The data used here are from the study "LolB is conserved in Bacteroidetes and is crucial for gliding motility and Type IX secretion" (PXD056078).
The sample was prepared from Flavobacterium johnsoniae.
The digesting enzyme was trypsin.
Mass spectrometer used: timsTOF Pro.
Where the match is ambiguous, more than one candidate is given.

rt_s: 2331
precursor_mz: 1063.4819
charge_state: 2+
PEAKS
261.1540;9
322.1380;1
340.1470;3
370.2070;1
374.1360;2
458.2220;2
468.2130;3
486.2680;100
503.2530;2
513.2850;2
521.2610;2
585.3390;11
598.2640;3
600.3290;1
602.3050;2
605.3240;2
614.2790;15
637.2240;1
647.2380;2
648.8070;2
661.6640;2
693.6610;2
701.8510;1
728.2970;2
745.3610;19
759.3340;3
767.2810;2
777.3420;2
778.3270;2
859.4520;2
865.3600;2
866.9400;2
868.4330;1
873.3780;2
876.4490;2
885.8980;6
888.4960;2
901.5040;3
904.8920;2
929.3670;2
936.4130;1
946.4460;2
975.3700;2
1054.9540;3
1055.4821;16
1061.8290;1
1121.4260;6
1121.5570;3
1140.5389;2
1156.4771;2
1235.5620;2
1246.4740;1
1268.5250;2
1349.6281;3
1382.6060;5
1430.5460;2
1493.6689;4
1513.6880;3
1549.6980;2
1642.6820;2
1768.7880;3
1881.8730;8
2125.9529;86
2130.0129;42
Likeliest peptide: EDLQQYNDDFLC[Carbamidomethyl]VPQNK
Reliability: secure
Molecular formula: C91H136N24O33S | Error: +3.3 ppm | Share of listed intensity explained: 66% | Taxon: Flavobacterium johnsoniae | Measured neutral mass: 2124.949 Da
Fragment assignments: y2 261.1540, b3-H2O 340.1470, int(LQQ) 370.2070, b4-H2O 468.2130, y4 486.2680, y8²⁺ 503.2530, y5 585.3390, b5 614.2790, y6 745.3610, b6-H2O 759.3340, b6 777.3420, b7-H2O 873.3780, precursor-NH3²⁺ 1054.9540, b9 1121.4260, y10 1235.5620, b10 1268.5250, y11 1349.6281, y14 1768.7880, y15 1881.8730, precursor 2125.9529